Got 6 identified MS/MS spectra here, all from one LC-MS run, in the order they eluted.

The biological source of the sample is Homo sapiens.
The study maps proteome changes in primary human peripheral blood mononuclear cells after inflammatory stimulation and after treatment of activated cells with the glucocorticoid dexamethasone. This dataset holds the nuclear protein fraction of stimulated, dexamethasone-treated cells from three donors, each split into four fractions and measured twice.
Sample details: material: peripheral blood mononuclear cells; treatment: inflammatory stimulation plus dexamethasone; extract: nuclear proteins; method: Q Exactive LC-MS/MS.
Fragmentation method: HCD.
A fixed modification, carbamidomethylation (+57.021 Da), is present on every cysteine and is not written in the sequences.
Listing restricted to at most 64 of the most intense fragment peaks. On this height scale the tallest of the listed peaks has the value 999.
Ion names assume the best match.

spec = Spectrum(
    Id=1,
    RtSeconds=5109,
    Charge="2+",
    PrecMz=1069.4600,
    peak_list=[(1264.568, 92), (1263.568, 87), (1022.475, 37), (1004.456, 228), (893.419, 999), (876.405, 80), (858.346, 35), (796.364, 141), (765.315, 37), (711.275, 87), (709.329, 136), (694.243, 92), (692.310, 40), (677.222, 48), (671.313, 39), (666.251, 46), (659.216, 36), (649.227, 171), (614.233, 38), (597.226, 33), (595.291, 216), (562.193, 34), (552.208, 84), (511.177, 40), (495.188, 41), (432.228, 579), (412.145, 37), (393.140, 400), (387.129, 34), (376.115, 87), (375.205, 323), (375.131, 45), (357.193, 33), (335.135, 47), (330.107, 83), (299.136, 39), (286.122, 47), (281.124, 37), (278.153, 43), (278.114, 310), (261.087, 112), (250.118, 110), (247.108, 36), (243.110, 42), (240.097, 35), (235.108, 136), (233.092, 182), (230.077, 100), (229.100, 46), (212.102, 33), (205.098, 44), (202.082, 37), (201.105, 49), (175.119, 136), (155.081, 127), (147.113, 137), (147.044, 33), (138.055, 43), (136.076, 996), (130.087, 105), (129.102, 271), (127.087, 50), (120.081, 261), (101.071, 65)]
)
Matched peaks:
y(1)	147.11
y(2)	278.15
y(3)	375.21
y(4)	432.23
y(5)	595.29
y(6)	709.33
y(7)	796.36
y(8)	893.42
y(11)	1263.57
b(2)	278.11
b(3)	393.14
b(5)	597.23
b(6)	711.28
y(1)-H2O	129.10
y(1)-NH3	130.09
y(3)-H2O	357.19
y(6)-NH3	692.31
y(9)-NH3	1004.46
b(2)-NH3	261.09
b(3)-H2O	375.13
b(3)-NH3	376.12
b(6)-NH3	694.24
a(2)	250.12
int. GP-CO	127.09
int. GP	155.08
int. PM-CO	201.11
int. SN	202.08
int. FG	205.10
int. PM	229.10
int. ND	230.08
int. NQ	243.11
int. PSN-H2O	281.12
int. GPM	286.12
int. PSN	299.14
int. GNY	335.14
immonium Q	101.07
immonium F	120.08
immonium Y	136.08
y(11) 13C	1264.57
Likeliest peptide: YNDFGNYNQQPSNYGPMK picked at isotope +1 [90%]
Elemental formula: C94H129N25O31S | Theoretical neutral mass: 2135.9007 Da

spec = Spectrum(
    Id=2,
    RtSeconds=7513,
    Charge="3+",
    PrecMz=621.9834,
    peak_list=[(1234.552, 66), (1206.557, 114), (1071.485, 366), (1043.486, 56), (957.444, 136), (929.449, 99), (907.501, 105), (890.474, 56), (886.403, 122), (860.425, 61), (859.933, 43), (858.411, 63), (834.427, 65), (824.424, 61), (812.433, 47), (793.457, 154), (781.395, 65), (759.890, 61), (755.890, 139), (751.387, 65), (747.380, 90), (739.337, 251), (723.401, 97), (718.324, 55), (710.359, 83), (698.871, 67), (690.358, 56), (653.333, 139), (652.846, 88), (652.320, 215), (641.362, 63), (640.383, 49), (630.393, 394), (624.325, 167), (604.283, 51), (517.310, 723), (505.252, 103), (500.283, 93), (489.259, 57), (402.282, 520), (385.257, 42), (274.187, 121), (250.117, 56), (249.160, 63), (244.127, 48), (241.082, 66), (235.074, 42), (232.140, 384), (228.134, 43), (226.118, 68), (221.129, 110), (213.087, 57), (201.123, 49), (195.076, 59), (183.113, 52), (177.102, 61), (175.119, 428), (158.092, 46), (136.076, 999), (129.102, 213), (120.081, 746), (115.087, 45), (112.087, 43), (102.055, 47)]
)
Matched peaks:
y(1)	175.12
y(2)	274.19
y(3)	402.28
y(4)	517.31
y(5)	630.39
y(6)	793.46
y(7)	907.50
y(10)++	641.36
y(11)++	698.87
y(12)++	755.89
y(13)++	812.43
b(2)	241.08
b(6)	739.34
b(7)	886.40
b(8)	957.44
b(9)	1071.49
b(10)	1234.55
y(1)-NH3	158.09
y(3)-NH3	385.26
y(4)-NH3	500.28
y(7)-NH3	890.47
y(11)-NH3++	690.36
y(12)-NH3++	747.38
a(2)	213.09
a(7)	858.41
a(8)	929.45
a(9)	1043.49
a(10)	1206.56
int. LN	228.13
int. RFAN	489.26
immonium E	102.06
immonium R-NH3	112.09
immonium F	120.08
immonium Y	136.08
Likeliest peptide: (pyro)-QELNDRFANYIDKVR [99%]
Elemental formula: C82H126N24O26 | Theoretical neutral mass: 1862.9275 Da

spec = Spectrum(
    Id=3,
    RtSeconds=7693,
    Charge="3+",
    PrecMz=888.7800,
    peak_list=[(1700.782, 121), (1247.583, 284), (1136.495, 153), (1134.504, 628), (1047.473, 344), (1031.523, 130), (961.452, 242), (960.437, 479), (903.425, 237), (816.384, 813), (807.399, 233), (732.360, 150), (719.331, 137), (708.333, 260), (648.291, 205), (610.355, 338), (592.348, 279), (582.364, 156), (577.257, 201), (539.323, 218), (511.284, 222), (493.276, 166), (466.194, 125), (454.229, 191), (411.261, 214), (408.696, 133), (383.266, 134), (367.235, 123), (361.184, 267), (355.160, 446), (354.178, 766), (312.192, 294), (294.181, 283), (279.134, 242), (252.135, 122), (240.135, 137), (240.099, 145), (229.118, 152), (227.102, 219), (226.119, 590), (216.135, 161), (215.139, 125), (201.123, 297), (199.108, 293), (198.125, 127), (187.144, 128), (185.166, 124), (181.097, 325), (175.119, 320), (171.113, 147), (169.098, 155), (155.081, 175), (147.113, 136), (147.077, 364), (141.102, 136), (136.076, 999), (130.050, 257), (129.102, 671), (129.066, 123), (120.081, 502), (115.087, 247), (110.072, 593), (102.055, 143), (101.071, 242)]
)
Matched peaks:
y(3)	361.18
y(3)++	181.10
y(5)	577.26
y(6)	648.29
y(7)	719.33
y(8)	816.38
y(8)++	408.70
y(9)	903.43
y(10)	960.44
y(11)	1047.47
y(12)	1134.50
y(13)	1247.58
y(17)	1700.78
b(2)	129.07
b(6)	511.28
b(7)	610.36
b(6)-H2O	493.28
b(7)-H2O	592.35
a(2)	101.07
a(7)	582.36
int. AAP	240.14
int. PTL-H2O	294.18
int. PTL	312.19
int. PQQ	354.18
int. QPE	355.16
int. PTLV	411.26
int. PEQV	454.23
int. PQQPEQ	708.33
immonium E	102.06
Likeliest peptide: GAAPTLVPQQPEQVLSSGSPAASEARD picked at isotope +1 [85%]
Elemental formula: C112H183N33O42 | Theoretical neutral mass: 2662.3198 Da

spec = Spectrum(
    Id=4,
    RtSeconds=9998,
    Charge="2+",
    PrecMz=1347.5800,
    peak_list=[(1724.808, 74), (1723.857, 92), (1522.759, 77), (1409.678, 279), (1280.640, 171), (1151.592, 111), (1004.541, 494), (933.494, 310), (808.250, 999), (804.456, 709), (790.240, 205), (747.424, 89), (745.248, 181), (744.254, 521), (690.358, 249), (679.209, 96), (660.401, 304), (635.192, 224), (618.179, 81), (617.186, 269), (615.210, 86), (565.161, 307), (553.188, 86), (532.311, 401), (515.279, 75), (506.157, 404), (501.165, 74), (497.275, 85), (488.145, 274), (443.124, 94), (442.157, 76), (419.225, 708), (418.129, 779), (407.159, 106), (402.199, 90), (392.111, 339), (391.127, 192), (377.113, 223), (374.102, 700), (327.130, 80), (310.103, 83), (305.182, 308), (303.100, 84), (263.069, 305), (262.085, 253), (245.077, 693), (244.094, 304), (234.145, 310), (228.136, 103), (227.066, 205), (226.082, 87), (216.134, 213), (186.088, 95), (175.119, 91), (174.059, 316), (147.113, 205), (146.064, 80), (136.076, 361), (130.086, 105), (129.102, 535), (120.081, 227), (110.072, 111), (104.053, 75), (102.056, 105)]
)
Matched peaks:
y(1)	147.11
y(2)	234.15
y(3)	305.18
y(4)	419.23
y(5)	532.31
y(6)	660.40
y(7)	747.42
y(8)	804.46
y(9)	933.49
y(10)	1004.54
y(11)	1151.59
y(12)	1280.64
y(13)	1409.68
y(14)	1522.76
y(16)	1723.86
b(1)	174.06
b(2)	303.10
b(3)	418.13
b(4)	565.16
b(5)	679.21
b(6)	808.25
y(1)-H2O	129.10
y(1)-NH3	130.09
y(2)-H2O	216.13
y(4)-NH3	402.20
y(5)-NH3	515.28
b(4)-CH4SO	501.17
b(5)-CH4SO	615.21
b(6)-CH4SO	744.25
b(6)-H2O	790.24
a(1)	146.06
int. NA	186.09
int. NE-H2O	226.08
int. ED-H2O	227.07
int. NI	228.14
int. NE	244.09
int. ED	245.08
int. M(ox)N	262.09
int. DM(ox)	263.07
int. EDM(ox)-H2O	374.10
int. DM(ox)N	377.11
int. M(ox)NE	391.13
int. EDM(ox)	392.11
int. EDM(ox)N	506.16
immonium E	102.06
immonium M	104.05
immonium F	120.08
immonium Y	136.08
Likeliest peptide: (ac)-MEDM(ox)NEYSNIEEFAEGSKINASK [99%]
Elemental formula: C112H172N28O45S2 | Theoretical neutral mass: 2693.1473 Da

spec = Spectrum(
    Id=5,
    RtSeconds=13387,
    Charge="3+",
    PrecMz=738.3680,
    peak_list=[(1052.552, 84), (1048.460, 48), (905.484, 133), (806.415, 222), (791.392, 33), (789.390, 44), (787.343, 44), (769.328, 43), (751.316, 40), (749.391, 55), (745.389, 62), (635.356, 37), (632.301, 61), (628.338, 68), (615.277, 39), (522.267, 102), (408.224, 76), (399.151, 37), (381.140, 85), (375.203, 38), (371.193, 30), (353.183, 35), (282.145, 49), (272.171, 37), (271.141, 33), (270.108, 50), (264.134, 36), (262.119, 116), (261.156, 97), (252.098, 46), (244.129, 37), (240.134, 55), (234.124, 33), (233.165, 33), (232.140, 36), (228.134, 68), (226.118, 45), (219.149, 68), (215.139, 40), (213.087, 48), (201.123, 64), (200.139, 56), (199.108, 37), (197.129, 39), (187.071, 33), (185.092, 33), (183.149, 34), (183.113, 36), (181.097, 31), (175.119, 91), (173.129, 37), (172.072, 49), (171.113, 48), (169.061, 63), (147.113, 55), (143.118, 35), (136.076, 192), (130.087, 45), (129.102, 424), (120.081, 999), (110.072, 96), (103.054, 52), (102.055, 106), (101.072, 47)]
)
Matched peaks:
y(1)	147.11
y(2)	261.16
y(3)	408.22
y(4)	522.27
y(5)	635.36
y(6)	749.39
y(6)++	375.20
y(7)	806.42
y(8)	905.48
y(9)	1052.55
b(2)	187.07
b(8)	787.34
b(10)	1048.46
y(1)-H2O	129.10
y(1)-NH3	130.09
y(2)-NH3	244.13
y(7)-NH3	789.39
b(2)-H2O	169.06
b(3)-H2O	270.11
b(4)-H2O	399.15
a(1)	102.06
int. PT-CO	171.11
int. GN	172.07
int. PT-H2O	181.10
int. PT	199.11
int. NL-CO	200.14
int. NL	228.13
int. FN-CO	234.12
int. FN	262.12
int. VGN	271.14
int. PTTA	371.19
int. PTTAFN	632.30
immonium F	120.08
Likeliest peptide: EGTEPTTAFNLFVGNLNFNK [99%]
Elemental formula: C100H149N25O32 | Theoretical neutral mass: 2212.0800 Da

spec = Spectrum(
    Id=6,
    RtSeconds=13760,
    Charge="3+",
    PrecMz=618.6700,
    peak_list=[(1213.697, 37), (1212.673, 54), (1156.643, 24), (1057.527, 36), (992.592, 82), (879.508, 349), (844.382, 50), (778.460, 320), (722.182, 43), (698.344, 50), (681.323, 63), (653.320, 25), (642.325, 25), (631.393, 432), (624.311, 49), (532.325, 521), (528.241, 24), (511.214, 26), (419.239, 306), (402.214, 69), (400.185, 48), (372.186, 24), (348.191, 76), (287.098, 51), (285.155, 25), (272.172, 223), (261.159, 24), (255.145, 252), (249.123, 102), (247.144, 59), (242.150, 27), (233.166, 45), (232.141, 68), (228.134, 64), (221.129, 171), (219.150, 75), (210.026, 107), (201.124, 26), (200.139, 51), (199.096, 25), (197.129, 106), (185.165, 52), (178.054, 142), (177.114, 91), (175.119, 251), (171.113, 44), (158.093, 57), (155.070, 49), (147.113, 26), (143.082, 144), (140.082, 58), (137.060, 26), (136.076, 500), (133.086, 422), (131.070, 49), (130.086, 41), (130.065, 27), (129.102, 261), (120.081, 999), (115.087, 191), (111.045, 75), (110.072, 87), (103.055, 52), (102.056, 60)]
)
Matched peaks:
y(1)	175.12
y(2)	272.17
y(3)	419.24
y(4)	532.33
y(5)	631.39
y(6)	778.46
y(7)	879.51
y(8)	992.59
y(10)	1212.67
b(2)	143.08
b(3)	242.15
b(6)	528.24
b(8)	698.34
y(1)-NH3	158.09
y(2)-NH3	255.15
y(3)-NH3	402.21
b(6)-NH3	511.21
b(8)-NH3	681.32
b(9)-NH3	844.38
b(11)-H2O	1057.53
a(2)	115.09
int. AV	171.11
int. NI-CO	200.14
int. FV-CO	219.15
int. TF-CO	221.13
int. NI	228.13
int. LF-CO	233.17
int. FV	247.14
int. TF	249.12
int. LF	261.16
int. NIG	285.16
int. GDN	287.10
int. TFV	348.19
int. GDNI	400.19
immonium F	120.08
immonium Y	136.08
Likeliest peptide: AAVGDNIGYITFVLFPR picked at isotope +1 [90%]
Elemental formula: C88H133N21O23 | Theoretical neutral mass: 1851.9883 Da